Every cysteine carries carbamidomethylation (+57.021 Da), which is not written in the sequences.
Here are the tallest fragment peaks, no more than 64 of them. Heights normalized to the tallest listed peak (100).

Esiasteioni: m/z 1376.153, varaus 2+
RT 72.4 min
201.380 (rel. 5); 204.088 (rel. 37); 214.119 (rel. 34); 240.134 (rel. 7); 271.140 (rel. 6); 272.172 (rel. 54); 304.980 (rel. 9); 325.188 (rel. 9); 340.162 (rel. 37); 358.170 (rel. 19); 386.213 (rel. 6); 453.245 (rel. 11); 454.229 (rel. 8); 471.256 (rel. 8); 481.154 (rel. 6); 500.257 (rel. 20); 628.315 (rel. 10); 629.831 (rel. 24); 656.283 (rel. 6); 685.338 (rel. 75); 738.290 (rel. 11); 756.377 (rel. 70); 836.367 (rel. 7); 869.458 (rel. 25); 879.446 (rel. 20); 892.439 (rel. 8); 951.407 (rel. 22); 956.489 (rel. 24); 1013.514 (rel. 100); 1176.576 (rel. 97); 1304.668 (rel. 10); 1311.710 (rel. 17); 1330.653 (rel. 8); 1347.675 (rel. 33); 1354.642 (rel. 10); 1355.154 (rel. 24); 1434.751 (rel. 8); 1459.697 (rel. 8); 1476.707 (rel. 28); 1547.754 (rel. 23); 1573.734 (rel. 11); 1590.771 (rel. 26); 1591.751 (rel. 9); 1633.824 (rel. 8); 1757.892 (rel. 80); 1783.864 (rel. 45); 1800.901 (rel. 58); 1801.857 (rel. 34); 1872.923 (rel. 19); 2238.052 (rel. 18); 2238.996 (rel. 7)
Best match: NVGSISDYDPLNEK(carb)YGSIAGQNNPR - 90%
Backbone bonds with an ion: 18 of 24
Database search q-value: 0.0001
From protein: Uncharacterized protein (DPMN_075698, A0A9D3YKZ8)
Protein's organism: Dreissena polymorpha
Measured neutral mass: 2750.291 Da
Assigned peaks: 1013.514 (y10), 1176.576 (y11), 685.338 (y6), 756.377 (y7), 1800.901 (y16), 272.172 (y2), 1783.864 (y16-NH3), 340.162 (b4-H2O), 214.119 (b2), 1347.675 (y12), 1476.707 (y13), 1590.771 (y14), 869.458 (y8), 956.489 (y9), 951.407 (b9), 500.257 (y4), 358.170 (b4), 453.245 (b5-H2O), 1573.734 (y14-NH3), 628.315 (y5), 325.188 (internal PLN), 1459.697 (y13-NH3), 1330.653 (y12-NH3), 471.256 (b5), 892.439 (y16-NH3++), 454.229 (b5-NH3), 656.283 (b7-NH3), 481.154 (internal SDYD), 386.213 (y3), 271.140 (b3)

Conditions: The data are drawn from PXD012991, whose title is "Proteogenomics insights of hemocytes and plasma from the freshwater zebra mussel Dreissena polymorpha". Organism: Dreissena polymorpha. Enzymatic digestion was performed using trypsin. The instrument was Q Exactive.